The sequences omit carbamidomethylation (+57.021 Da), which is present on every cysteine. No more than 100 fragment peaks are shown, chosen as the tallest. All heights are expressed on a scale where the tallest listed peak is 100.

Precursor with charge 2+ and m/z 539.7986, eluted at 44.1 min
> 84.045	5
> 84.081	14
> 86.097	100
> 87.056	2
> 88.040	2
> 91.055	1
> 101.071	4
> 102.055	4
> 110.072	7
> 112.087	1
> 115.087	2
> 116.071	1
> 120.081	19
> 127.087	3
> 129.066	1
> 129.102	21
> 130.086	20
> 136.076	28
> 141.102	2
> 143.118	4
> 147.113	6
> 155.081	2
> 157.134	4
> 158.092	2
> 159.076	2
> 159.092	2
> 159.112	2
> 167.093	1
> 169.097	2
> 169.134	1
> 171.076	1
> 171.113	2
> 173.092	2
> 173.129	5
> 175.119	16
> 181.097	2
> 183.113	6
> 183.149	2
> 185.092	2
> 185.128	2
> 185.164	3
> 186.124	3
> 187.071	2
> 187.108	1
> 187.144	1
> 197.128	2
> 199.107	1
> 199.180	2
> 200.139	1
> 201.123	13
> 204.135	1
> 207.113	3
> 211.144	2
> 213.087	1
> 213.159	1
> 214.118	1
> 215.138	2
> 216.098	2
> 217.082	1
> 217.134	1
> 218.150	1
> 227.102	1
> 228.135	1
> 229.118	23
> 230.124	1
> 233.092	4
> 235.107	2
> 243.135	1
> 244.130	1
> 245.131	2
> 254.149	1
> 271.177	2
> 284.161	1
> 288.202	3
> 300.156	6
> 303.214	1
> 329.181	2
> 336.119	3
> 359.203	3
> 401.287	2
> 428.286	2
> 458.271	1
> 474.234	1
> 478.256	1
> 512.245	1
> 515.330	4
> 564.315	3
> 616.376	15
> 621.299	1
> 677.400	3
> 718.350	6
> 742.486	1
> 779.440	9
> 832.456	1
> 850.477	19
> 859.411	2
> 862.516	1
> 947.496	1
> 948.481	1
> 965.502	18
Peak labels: immonium L/I at 86.10; immonium Y at 136.08; b2+ at 229.12; y7+ at 850.48; y8+ at 965.50; y1+ at 175.12; y5+ at 616.38; a2+ at 201.12; y6+ at 779.44; b3+ at 300.16; y4+ at 515.33; AY-CO internal at 207.11; y2+ at 288.20; immonium D at 88.04; TN internal at 216.10; y1-NH3+ at 158.09; immonium N at 87.06; DA-CO internal at 159.08; TNL internal at 329.18; AY internal at 235.11; y3+ at 401.29; DA internal at 187.07; y2-NH3+ at 271.18; NL-CO internal at 200.14; immonium R-NH3 at 112.09; NL internal at 228.14; y8-H2O+ at 947.50; y8-NH3+ at 948.48
Candidate sequences:
#1 IDAYTNLIR | 99%
Modified residues: none
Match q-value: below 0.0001
Protein match: PDZ domain-containing protein (PTTT1_LOCUS23569, A0A8J9X508)
Taxon: Phaeodactylum tricornutum
Observed mass: 1077.583 Da
Order not shown by the fragments: none

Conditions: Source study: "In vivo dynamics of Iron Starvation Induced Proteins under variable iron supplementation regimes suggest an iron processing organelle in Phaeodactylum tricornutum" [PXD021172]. Sampled organism(s): Phaeodactylum tricornutum. The study follows the in vivo localisation of fluorescently tagged iron starvation induced proteins in the diatom Phaeodactylum tricornutum under different iron sources and iron status. A global proteomic analysis compared iron-deficient cells with iron-deficient cells exposed to the siderophore-analogue gallium-desferrichrome (Ga(III)-DFCH) to identify cellular responses to siderophores. Recorded for this sample: material: cells. Proteins were proteolysed with trypsin. The instrument used was Q Exactive Plus.